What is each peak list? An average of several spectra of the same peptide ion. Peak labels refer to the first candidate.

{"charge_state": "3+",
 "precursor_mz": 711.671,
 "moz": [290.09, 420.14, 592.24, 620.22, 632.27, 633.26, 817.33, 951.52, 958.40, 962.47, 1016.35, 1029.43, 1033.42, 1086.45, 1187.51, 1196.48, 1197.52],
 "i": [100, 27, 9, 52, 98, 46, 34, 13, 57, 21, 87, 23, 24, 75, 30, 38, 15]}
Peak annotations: 290.09 (y2 +DR), 632.27 (y5 +NLD), 958.40 (y7 +YY), 1086.45 (y9 +AG), 1187.51 (y10 +T), 951.52 (y17-H2O++), 1029.43 (b10-H2O)
Putative peptide: NVPNHAAELTAGYYNLDDR
Match confidence: 90%
Modifications: none; Cleavages seen: 5 of 18; Protein: Beta-amylase (BMY1, P55005); Stretches of unproven order: N1-L9, A11-G12, N15-D17, D18-R19

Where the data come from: Material from Zea mays was analysed. Precursors were fragmented using HCD. Expect fragment mass errors of up to 0.5 m/z.